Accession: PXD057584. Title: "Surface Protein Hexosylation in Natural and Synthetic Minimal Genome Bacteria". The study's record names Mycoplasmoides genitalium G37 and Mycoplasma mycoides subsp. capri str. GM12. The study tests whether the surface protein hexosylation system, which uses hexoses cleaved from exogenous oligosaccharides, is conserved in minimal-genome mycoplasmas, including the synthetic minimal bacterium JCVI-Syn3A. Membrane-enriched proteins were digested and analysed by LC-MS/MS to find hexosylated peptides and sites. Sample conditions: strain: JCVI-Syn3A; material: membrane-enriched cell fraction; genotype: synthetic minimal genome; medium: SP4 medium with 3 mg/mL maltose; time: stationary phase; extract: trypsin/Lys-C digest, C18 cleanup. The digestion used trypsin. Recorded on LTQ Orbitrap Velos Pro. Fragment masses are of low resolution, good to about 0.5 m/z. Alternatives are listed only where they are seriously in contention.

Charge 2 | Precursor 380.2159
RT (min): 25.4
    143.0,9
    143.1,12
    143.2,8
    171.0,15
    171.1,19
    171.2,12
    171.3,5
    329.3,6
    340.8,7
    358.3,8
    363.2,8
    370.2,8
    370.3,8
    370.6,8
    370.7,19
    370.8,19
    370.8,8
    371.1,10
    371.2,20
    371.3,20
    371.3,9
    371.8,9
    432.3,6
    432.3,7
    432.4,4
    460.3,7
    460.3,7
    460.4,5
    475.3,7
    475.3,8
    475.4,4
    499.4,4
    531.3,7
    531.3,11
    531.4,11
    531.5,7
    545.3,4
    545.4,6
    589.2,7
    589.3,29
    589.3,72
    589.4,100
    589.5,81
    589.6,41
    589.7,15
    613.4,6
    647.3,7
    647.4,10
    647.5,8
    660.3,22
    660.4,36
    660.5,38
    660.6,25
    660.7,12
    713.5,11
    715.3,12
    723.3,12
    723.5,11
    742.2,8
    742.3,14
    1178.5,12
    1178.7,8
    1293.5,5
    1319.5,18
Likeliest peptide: VAEEIAK (prob. 0.60)
Observed mass: 758.417 Da
Interpreted peaks: 460.3 -> y4 | 589.4 -> y5 | 660.5 -> y6 | 171.1 -> b2 | 613.4 -> b6 | 143.1 -> a2 | 371.2 -> p-H2O 2+